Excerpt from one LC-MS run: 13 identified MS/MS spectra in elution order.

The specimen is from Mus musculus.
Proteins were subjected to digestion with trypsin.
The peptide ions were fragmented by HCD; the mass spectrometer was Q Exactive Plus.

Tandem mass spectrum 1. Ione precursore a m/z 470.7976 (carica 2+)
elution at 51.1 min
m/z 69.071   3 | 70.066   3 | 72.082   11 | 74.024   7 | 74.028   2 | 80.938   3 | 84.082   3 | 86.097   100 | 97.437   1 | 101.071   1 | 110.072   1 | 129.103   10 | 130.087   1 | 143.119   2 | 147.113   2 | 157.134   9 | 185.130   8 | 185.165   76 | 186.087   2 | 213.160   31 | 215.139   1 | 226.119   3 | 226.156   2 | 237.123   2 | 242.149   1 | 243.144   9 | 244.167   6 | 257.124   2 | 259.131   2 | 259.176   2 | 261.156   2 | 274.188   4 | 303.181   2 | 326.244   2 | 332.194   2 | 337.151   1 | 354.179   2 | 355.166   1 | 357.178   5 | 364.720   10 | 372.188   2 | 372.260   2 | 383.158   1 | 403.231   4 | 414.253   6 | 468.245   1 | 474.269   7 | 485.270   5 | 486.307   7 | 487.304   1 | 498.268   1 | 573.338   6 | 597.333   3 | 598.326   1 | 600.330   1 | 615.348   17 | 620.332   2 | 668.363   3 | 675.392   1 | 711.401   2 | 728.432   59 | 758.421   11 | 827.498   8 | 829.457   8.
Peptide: IVIENKPK
Assignment confidence: 0.99
Source protein: DNA topoisomerase 2-alpha (Top2a, Q01320); Protein positions: 1062-1069; Residues the ladder does not order: none
Ion assignments: y1 147.113 | y2 244.167 | y3 372.260 | y4 486.307 | y5 615.348 | y6 728.432 | y6^2+ 364.720 | y7 827.498 | y7^2+ 414.253 | b2 213.160 | b3 326.244 | y1-18 129.103 | y1-17 130.087 | y2-18 226.156 | y5-18 597.333 | y5-17 598.326 | y6-17 711.401 | a2 185.165 | int(NK) 243.144 | int(ENK-18) 354.179 | int(IEN) 357.178 | int(ENK) 372.188 | int(IENK) 485.270 | immonium P 70.066 | immonium V 72.082 | immonium K-17 84.082 | immonium L/I 86.097
Apparently also in the isolation window: IAGQVAAANK (2+, m/z 471.77): b2 185.130 | b3 242.149 | y2 261.156 | y3 332.194 | y4 403.231 | y5 474.269 | y6 573.338 | y8 758.421 | y9 829.457

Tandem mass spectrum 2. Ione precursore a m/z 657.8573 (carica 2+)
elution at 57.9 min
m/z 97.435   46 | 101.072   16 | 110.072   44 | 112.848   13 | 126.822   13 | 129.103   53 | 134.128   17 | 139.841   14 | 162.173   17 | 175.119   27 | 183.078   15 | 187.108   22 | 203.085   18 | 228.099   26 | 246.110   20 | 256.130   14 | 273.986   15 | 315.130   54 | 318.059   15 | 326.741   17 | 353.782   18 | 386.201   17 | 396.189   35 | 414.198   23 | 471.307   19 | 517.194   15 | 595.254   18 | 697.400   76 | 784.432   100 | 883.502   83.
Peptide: SSASVVSPEARPK
Assignment confidence: 0.90
Source protein: EZH inhibitory protein (Ezhip, B1B0V2); Protein positions: 326-338; Residues the ladder does not order: S1-A3, S4-V5, P8-E9, A10-K13
Ion assignments: y4 471.307 | y6 697.400 | y7 784.432 | y8 883.502 | b3 246.110 | y1-18 129.103 | b3-18 228.099 | b4-18 315.130 | b5-18 414.198 | int(SV) 187.108

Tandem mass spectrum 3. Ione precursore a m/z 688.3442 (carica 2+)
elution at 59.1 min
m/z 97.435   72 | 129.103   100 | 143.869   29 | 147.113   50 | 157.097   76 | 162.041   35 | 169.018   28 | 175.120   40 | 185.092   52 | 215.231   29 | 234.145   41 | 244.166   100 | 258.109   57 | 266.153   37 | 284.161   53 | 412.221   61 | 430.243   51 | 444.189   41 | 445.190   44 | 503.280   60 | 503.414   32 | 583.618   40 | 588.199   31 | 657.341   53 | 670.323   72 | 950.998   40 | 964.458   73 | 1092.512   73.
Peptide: SPVQSAESSPTASK
Assignment confidence: 0.90
Source protein: Testis-expressed protein 2 (Tex2, Q6ZPJ0); Protein positions: 795-808; Residues the ladder does not order: S1-P2, S5-S9, P10-A12
Ion assignments: y1 147.113 | y2 234.145 | y5 503.280 | y10 964.458 | y11 1092.512 | b2 185.092 | b3 284.161 | b4 412.221 | y1-18 129.103 | b3-18 266.153 | a2 157.097

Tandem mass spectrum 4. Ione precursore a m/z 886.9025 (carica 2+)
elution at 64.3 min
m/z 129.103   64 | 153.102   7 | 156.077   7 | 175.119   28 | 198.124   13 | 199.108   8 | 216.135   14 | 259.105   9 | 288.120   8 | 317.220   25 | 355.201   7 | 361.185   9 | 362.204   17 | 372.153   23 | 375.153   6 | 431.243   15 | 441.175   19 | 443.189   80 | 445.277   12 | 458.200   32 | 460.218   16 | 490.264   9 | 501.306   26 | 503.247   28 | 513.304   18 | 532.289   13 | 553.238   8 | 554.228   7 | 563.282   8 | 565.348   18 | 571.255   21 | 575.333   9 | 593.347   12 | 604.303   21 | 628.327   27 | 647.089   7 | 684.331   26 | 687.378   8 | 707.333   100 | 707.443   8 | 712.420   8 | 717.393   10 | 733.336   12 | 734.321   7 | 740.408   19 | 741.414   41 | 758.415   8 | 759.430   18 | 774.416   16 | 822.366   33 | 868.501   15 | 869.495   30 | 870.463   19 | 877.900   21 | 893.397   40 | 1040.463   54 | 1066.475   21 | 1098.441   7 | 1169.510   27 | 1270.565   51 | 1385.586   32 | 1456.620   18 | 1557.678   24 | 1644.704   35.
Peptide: KSTADTEFADGSTTGER
Assignment confidence: 0.99
Source protein: 3'-5' RNA helicase YTHDC2 (Ythdc2, B2RR83); Protein positions: 1215-1231; Residues the ladder does not order: G11-S12, G15-E16
Ion assignments: y1 175.119 | y3 361.185 | y5 563.282 | y7 707.333 | y8 822.366 | y9 893.397 | y10 1040.463 | y11 1169.510 | y12 1270.565 | y13 1385.586 | y14 1456.620 | y15 1557.678 | y16 1644.704 | b2 216.135 | b5 503.247 | b6 604.303 | b7 733.336 | b10 1066.475 | b2-18 198.124 | b2-17 199.108 | b11-18^2+ 553.238 | precursor-18^2+ 877.900 | int(TAD) 288.120 | int(STAD) 375.153

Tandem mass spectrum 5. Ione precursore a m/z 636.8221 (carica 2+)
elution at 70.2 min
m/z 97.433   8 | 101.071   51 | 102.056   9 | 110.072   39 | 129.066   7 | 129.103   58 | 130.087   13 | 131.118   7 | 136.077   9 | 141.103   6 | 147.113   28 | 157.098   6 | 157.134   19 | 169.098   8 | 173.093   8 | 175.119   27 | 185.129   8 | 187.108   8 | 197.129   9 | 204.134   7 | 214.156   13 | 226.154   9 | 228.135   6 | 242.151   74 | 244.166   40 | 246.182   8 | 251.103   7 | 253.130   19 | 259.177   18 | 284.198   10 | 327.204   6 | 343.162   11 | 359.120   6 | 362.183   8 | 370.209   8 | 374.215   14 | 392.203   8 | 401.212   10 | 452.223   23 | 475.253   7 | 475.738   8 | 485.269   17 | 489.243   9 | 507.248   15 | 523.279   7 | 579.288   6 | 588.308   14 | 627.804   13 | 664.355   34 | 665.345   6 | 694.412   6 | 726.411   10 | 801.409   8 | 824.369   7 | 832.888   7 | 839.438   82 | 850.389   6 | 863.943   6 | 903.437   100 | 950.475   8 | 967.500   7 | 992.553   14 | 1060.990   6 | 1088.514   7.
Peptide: GAIQPAM[+15.9949]VDQAR
Assignment confidence: 0.99
Source protein: PNMA family member 6E (Pnma6e, A0A140LIU8); Protein positions: 557-568; Residues the ladder does not order: G1-A2, P5-M7, Q10-A11
Ion assignments: y1 175.119 | y3 374.215 | y4 489.243 | y5 588.308 | y8 903.437 | y8^2+ 452.223 | b2 129.066 | b3 242.151 | b4 370.209 | y8-64 839.438 | y9-64 967.500 | y9-18^2+ 507.248 | a2 101.071 | a3 214.156 | int(VDQ) 343.162

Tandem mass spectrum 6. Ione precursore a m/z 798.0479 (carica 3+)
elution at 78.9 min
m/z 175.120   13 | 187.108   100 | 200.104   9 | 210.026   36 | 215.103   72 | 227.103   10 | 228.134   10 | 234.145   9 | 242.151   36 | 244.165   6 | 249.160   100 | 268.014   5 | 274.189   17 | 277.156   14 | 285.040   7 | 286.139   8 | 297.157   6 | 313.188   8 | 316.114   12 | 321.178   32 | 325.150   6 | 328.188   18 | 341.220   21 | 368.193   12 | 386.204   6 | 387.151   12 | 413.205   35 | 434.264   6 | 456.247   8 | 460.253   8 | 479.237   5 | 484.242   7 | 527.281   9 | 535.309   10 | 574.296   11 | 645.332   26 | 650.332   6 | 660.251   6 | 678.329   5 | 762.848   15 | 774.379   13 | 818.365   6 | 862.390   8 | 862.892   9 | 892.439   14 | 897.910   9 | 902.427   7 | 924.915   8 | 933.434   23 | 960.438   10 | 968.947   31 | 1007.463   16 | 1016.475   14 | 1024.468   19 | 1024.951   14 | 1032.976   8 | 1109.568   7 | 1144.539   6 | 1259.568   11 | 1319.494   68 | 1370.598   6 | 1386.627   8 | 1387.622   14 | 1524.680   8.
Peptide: DVLQAAAAQHQDQNQEANGEVR
Assignment confidence: 0.99
Source protein: Golgin subfamily A member 3 (Golga3, P55937); Protein positions: 359-380; Residues the ladder does not order: D1-V2, A8-Q9, G19-E20
Ion assignments: y1 175.120 | y2 274.189 | y4 460.253 | y5 574.296 | y6 645.332 | y7 774.379 | y8 902.427 | y9 1016.475 | y10 1144.539 | y11 1259.568 | y12 1387.622 | y13 1524.680 | y13^2+ 762.848 | y15^2+ 862.390 | y16^2+ 897.910 | y17^2+ 933.434 | y18^2+ 968.947 | y19^2+ 1032.976 | b2 215.103 | b3 328.188 | b4 456.247 | b5 527.281 | y3-17 386.204 | y12-17 1370.598 | y14-17^2+ 818.365 | y17-17^2+ 924.915 | y18-17^2+ 960.438 | y19-17^2+ 1024.468 | a2 187.108 | int(QA) 200.104 | int(LQ) 242.151 | int(GEV) 286.139 | int(LQA) 313.188 | int(VLQ) 341.220 | y15^2+ iso1 862.892

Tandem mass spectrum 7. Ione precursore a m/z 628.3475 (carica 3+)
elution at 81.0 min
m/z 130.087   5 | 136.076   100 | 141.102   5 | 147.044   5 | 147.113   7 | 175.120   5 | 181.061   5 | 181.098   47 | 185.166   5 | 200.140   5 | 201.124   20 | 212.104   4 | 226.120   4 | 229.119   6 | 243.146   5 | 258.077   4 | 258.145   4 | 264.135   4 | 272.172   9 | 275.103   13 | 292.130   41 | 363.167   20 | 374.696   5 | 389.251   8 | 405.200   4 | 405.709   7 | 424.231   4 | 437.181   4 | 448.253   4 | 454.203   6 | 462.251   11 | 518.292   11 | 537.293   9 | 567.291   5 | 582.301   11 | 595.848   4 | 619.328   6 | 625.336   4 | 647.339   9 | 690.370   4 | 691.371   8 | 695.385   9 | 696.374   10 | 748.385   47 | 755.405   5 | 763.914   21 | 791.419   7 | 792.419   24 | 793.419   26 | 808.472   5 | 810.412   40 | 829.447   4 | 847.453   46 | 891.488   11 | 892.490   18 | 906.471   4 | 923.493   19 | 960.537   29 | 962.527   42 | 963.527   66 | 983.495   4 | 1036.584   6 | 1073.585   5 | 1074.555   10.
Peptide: DLKPNGANILVTEENKK
Assignment confidence: 0.99
Source protein: E3 ubiquitin-protein ligase HUWE1 (Huwe1, Q7TMY8); Protein positions: 4191-4207; Residues the ladder does not order: D1-L2, P4-G6, N15-K16
Ion assignments: y1 147.113 | y3 389.251 | y4 518.292 | y5 647.339 | y6 748.385 | y6^2+ 374.696 | y7 847.453 | y7^2+ 424.231 | y8 960.537 | y14^2+ 763.914 | b2 229.119 | b6 625.336 | b7 696.374 | b8 810.412 | b8^2+ 405.709 | b9 923.493 | b9^2+ 462.251 | b10 1036.584 | y1-17 130.087 | y7-18 829.447 | y14-17^2+ 755.405 | b9-17 906.471 | a2 201.124 | int(PNGAN) 454.203 | int(PNGANI) 567.291

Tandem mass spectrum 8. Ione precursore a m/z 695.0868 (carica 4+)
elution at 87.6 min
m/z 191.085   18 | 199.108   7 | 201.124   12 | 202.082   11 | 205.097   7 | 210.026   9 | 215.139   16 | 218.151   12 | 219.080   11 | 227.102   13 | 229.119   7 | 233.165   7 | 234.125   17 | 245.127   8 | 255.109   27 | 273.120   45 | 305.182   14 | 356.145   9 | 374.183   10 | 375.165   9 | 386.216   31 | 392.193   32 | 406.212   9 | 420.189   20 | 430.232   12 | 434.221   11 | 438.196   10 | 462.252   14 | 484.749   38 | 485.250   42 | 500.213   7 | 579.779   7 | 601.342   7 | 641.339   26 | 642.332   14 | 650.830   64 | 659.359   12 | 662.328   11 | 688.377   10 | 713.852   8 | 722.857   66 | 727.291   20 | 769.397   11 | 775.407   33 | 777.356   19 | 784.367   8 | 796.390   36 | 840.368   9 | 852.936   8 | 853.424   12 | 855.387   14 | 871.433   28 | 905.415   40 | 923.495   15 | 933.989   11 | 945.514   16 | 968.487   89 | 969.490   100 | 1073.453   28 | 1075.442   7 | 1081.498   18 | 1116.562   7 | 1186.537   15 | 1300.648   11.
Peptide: SMKPPGGESSDLFGSPEEGISSSKPNR
Assignment confidence: 0.90
Source protein: Jupiter microtubule associated homolog 2 (Jpt2, Q6PGH2); Protein positions: 16-42; Residues the ladder does not order: S1-M2, K3-E8, S9-D11, G14-S15, P16-E18, G19-I20, S23-K24, P25-R27
Ion assignments: y3 386.216 | y5 601.342 | y6 688.377 | y7 775.407 | y9 945.514 | y12 1300.648 | y12^2+ 650.830 | y12^3+ 434.221 | y14^2+ 722.857 | y15^2+ 796.390 | y16^2+ 852.936 | b2 219.080 | b8 784.367 | b11 1073.453 | b12 1186.537 | y14-18^2+ 713.852 | y21-18^2+ 1081.498 | a2 191.085 | int(PEE) 356.145 | int(PPGGE) 438.196

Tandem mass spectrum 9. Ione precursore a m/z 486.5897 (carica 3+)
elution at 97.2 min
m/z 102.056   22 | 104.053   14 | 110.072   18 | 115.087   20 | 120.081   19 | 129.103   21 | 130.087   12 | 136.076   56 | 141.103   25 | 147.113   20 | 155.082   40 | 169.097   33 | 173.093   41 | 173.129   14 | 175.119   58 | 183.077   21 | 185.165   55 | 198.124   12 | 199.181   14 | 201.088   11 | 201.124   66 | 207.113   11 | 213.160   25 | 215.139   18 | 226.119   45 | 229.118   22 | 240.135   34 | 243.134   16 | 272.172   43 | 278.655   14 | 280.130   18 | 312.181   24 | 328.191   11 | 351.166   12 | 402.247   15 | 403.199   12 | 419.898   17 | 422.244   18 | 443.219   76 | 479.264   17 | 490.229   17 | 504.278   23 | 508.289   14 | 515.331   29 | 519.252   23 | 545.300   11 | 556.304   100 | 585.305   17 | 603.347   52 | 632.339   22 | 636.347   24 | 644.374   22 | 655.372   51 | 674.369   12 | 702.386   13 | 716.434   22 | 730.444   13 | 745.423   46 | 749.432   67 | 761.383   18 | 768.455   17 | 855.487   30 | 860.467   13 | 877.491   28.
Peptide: EAPAAYSLVIMHR
Assignment confidence: 0.90
Source protein: Amidophosphoribosyltransferase (Ppat, Q8CIH9); Protein positions: 179-191; Residues the ladder does not order: E1-A2, P3-A4, A5-Y6
Ion assignments: y1 175.119 | y2 312.181 | y3 443.219 | y4 556.304 | y4^2+ 278.655 | y5 655.372 | y5^2+ 328.191 | y6 768.455 | y7 855.487 | y9^2+ 545.300 | y11^3+ 419.898 | b2 201.088 | b2-18 183.077 | b3-18 280.130 | b4-18 351.166 | a1 102.056 | a2 173.093 | int(APA) 240.135 | int(PAAY) 403.199 | int(PAAYS) 490.229 | immonium M 104.053 | immonium H 110.072 | immonium Y 136.076

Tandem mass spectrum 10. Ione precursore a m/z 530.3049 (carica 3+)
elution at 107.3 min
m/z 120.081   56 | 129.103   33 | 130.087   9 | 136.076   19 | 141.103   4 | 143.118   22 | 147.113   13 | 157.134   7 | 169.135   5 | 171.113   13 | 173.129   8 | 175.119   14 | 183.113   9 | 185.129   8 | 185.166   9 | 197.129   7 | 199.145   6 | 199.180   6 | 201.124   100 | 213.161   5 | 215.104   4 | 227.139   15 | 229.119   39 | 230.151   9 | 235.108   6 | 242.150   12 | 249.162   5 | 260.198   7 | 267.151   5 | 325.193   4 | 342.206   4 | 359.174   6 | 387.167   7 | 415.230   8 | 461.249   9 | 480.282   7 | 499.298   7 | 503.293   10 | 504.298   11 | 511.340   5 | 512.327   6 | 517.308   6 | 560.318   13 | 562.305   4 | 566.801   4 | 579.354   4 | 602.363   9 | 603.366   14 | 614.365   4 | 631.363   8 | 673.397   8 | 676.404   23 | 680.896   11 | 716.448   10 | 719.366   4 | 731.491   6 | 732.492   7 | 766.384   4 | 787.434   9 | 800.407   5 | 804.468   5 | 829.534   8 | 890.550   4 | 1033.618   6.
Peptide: DLVDITKQPVGYLK
Assignment confidence: 0.99
Source protein: General transcription factor IIF subunit 2 (Gtf2f2, Q8R0A0); Protein positions: 201-214; Residues the ladder does not order: D1-L2, D4-I5, T6-K7, G11-Y12
Ion assignments: y1 147.113 | y2 260.198 | y4 480.282 | y5 579.354 | y6 676.404 | y7 804.468 | y9^2+ 517.308 | y11^2+ 631.363 | y12^2+ 680.896 | b2 229.119 | y1-18 129.103 | y1-17 130.087 | y7-17 787.434 | a2 201.124 | immonium Y 136.076

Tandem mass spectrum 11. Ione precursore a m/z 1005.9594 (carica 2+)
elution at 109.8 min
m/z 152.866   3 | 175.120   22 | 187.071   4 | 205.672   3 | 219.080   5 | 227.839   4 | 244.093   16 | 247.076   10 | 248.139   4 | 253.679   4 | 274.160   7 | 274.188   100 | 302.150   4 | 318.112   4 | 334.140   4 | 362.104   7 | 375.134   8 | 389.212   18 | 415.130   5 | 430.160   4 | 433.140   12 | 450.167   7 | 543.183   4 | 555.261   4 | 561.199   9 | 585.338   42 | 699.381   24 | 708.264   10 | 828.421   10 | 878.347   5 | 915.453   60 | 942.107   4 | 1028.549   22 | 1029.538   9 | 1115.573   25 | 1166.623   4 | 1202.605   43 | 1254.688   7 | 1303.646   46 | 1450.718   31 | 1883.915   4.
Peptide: ADMDQFTSSISENPVDVR
Assignment confidence: 0.99
Residues the ladder does not order: A1-D2, P14-V15
Ion assignments: y1 175.120 | y2 274.188 | y3 389.212 | y5 585.338 | y6 699.381 | y7 828.421 | y8 915.453 | y9 1028.549 | y10 1115.573 | y11 1202.605 | y12 1303.646 | y13 1450.718 | b2 187.071 | b3 318.112 | b4 433.140 | b5 561.199 | b6 708.264 | b4-18 415.130 | b5-18 543.183 | b8-18 878.347 | int(DM-28) 219.080 | int(DQ) 244.093 | int(DM) 247.076 | int(DMD) 362.104 | int(MDQ) 375.134

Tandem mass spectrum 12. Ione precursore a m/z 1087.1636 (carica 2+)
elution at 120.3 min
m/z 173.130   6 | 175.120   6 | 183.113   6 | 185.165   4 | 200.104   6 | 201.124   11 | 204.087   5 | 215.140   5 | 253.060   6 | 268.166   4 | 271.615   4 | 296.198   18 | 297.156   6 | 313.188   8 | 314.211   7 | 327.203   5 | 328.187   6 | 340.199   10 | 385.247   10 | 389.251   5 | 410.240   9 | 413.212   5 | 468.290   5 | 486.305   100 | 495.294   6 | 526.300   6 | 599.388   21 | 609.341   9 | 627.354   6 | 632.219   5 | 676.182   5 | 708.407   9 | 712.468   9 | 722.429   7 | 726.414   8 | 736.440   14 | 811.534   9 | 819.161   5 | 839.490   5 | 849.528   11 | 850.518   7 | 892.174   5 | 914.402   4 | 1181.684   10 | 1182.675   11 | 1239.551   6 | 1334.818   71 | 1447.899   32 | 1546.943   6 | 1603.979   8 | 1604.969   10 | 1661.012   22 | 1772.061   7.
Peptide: SLIATILYLITSIVVLVEGR
Assignment confidence: 0.90
Source protein: Proteolipid protein 2 (Plp2, Q9R1Q7); Protein positions: 89-108; Residues the ladder does not order: S1-L2, Y8-G19
Ion assignments: y1 175.120 | b2 201.124 | b3 314.211 | b4 385.247 | b5 486.305 | b6 599.388 | b7 712.468 | y13-18^2+ 722.429 | y16-17 1772.061 | b2-18 183.113 | b3-18 296.198 | b5-18 468.290 | a2 173.130

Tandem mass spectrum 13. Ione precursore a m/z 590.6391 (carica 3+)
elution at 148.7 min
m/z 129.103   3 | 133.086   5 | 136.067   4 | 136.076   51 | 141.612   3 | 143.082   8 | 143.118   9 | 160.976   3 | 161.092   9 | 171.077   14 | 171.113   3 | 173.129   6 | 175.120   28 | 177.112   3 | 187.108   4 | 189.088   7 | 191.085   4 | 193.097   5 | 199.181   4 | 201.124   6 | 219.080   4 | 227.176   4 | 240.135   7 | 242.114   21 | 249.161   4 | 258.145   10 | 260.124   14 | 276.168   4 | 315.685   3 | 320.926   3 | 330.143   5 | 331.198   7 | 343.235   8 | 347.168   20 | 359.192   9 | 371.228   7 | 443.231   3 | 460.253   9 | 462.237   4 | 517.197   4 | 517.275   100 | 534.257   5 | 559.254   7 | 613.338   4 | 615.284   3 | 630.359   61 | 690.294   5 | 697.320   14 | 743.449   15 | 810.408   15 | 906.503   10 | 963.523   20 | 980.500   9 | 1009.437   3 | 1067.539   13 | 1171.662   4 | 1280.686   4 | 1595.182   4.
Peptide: STAVMSMVGYILGLGDR
Assignment confidence: 0.90
Runners-up: STAVMSMVGYIIGLGDR 0.10
Residues the ladder does not order: S1-T2, S6-V8, G15-D16
Ion assignments (top candidate): y1 175.120 | y3 347.168 | y4 460.253 | y5 517.275 | y6 630.359 | y6^2+ 315.685 | y7 743.449 | y8 906.503 | y9 963.523 | y12 1280.686 | b2 189.088 | b3 260.124 | b4 359.192 | y3-17 330.143 | y4-17 443.231 | y6-17 613.338 | b2-18 171.077 | b3-18 242.114 | b6-18 559.254 | b7-18 690.294 | b10-18 1009.437 | a2 161.092 | a4 331.198 | int(AV-28) 143.118 | int(AV) 171.113 | int(MS-28) 191.085 | int(IL-28) 199.181 | int(MS) 219.080 | int(IL) 227.176 | immonium Y 136.076
Apparently also in the isolation window: ISGLIYEETR (2+, m/z 590.82): b2 201.124 | b3 258.145 | y2 276.168 | b4 371.228 | y4 534.257 | y5 697.320 | y9 1067.539